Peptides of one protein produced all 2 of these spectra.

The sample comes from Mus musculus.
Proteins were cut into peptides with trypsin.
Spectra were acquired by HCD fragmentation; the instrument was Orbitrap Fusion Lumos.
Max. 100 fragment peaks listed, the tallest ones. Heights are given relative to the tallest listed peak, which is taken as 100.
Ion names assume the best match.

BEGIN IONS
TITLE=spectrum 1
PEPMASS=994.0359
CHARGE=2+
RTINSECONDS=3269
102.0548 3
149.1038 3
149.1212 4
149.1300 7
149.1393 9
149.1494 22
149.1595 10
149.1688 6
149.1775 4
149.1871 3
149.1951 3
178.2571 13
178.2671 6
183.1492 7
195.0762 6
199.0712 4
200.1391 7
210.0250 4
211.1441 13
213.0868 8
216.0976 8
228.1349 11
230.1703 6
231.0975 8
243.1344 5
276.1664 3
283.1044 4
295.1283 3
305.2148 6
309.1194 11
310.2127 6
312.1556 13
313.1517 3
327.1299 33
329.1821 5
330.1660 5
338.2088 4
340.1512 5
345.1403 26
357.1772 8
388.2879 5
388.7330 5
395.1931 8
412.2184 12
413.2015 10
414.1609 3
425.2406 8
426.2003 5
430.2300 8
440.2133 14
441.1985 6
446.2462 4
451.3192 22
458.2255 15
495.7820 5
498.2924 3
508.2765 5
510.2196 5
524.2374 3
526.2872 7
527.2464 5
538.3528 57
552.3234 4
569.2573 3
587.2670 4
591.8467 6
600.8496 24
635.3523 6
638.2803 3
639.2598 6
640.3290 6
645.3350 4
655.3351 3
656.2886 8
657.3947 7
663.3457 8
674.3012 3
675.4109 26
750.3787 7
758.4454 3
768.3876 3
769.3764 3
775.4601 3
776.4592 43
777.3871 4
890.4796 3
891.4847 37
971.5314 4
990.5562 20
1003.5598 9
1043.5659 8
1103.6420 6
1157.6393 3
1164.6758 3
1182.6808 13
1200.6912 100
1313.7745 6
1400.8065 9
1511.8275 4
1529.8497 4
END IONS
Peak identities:
m/z 451.3192: y1
m/z 538.3528: y2
m/z 675.4109: y3
m/z 776.4592: y4
m/z 891.4847: y5
m/z 990.5562: y6
m/z 1103.6420: y7
m/z 552.3234: y7^2
m/z 1200.6912: y8
m/z 600.8496: y8^2
m/z 1313.7745: y9
m/z 657.3947: y9^2
m/z 1400.8065: y10
m/z 1529.8497: y11
m/z 231.0975: b2
m/z 345.1403: b3
m/z 458.2255: b4
m/z 587.2670: b5
m/z 674.3012: b6
m/z 758.4454: y4-H2O
m/z 1182.6808: y8-H2O
m/z 591.8467: y8-H2O^2
m/z 1511.8275: y11-H2O
m/z 213.0868: b2-H2O
m/z 327.1299: b3-H2O
m/z 440.2133: b4-H2O
m/z 441.1985: b4-NH3
m/z 569.2573: b5-H2O
m/z 656.2886: b6-H2O
m/z 769.3764: b7-H2O
m/z 102.0548: a1
m/z 430.2300: a4
m/z 183.1492: internal LP-CO
m/z 200.1391: internal NL-CO
m/z 211.1441: internal LP
m/z 216.0976: internal TN
m/z 228.1349: internal NL
m/z 243.1344: internal LE
m/z 310.2127: internal PLV
m/z 312.1556: internal LES-H2O
m/z 329.1821: internal TNL
m/z 330.1660: internal LES
m/z 357.1772: internal NLE
m/z 425.2406: internal PLVD
m/z 526.2872: internal PLVDT
m/z 663.3457: internal PLVDTH
m/z 305.2148: intact tag
Potential peptides: {"ETNLESLPLVDTHSK(+304.21)": "99%"}

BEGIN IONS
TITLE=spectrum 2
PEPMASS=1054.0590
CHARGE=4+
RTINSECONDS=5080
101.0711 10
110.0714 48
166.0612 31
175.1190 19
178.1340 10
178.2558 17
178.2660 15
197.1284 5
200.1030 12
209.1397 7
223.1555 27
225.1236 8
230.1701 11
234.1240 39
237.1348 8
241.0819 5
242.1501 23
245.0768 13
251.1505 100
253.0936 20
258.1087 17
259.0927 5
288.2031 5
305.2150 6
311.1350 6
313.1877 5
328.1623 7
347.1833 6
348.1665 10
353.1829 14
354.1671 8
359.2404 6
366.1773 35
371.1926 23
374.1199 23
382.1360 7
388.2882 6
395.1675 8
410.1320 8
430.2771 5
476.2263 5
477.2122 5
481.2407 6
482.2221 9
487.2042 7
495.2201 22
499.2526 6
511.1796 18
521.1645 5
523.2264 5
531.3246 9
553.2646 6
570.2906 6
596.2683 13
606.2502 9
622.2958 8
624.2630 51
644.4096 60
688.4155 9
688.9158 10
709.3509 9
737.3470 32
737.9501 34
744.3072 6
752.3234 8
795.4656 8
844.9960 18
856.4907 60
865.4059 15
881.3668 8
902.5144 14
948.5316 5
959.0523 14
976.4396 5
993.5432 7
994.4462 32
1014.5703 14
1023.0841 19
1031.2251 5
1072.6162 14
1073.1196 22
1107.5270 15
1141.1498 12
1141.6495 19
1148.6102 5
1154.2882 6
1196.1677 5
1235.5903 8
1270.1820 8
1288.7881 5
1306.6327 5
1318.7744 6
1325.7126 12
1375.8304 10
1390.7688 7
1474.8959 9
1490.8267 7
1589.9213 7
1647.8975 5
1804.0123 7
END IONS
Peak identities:
m/z 175.1190: y1
m/z 288.2031: y2
m/z 359.2404: y3
m/z 430.2771: y4
m/z 531.3246: y5
m/z 644.4096: y6
m/z 856.4907: y8
m/z 1288.7881: y9
m/z 1375.8304: y10
m/z 688.4155: y10^2
m/z 1474.8959: y11
m/z 737.9501: y11^2
m/z 1589.9213: y12
m/z 795.4656: y12^2
m/z 844.9960: y13^2
m/z 1804.0123: y14
m/z 902.5144: y14^2
m/z 959.0523: y15^2
m/z 1023.0841: y16^2
m/z 1072.6162: y17^2
m/z 1141.1498: y18^2
m/z 993.5432: y24^3
m/z 251.1505: b2
m/z 366.1773: b3
m/z 495.2201: b4
m/z 624.2630: b5
m/z 737.3470: b6
m/z 865.4059: b7
m/z 994.4462: b8
m/z 1107.5270: b9
m/z 1235.5903: b10
m/z 1306.6327: b11
m/z 1014.5703: y16-NH3^2
m/z 1196.1677: y19-H2O^2
m/z 348.1665: b3-H2O
m/z 477.2122: b4-H2O
m/z 606.2502: b5-H2O
m/z 976.4396: b8-H2O
m/z 223.1555: a2
m/z 596.2683: a5
m/z 709.3509: a6
m/z 200.1030: internal QA
m/z 209.1397: internal HV-CO
m/z 237.1348: internal HV
m/z 241.0819: internal EE-H2O
m/z 242.1501: internal IQ
m/z 245.0768: internal DE
m/z 253.0936: internal HD
m/z 258.1087: internal QE
m/z 259.0927: internal EE
m/z 313.1877: internal LQA
m/z 328.1623: internal QAQ
m/z 353.1829: internal EIQ-H2O
m/z 371.1926: internal EIQ
m/z 374.1199: internal DEE
m/z 382.1360: internal HDE
m/z 395.1675: internal EQH
m/z 487.2042: internal DEEI
m/z 499.2526: internal QELQ
m/z 511.1796: internal HDEE
m/z 523.2264: internal QEQH
m/z 101.0711: imm. Q
m/z 110.0714: imm. H
m/z 305.2150: intact tag
m/z 688.9158: y10^2 M+1
m/z 1073.1196: y17^2 M+1
m/z 1141.6495: y18^2 M+1
Potential peptides: {"LHDEEIQELQAQIQEQHVQIDVDVSK(+304.21)PDLTAALR": "99%"}

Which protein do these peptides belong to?
Vimentin (Vim, P20152).

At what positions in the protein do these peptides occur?
LHDEEIQELQAQIQEQHVQIDVDVSKPDLTAALR (237-270), ETNLESLPLVDTHSK (425-439).

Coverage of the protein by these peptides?
Sequence coverage is 11% (49 of 466 residues).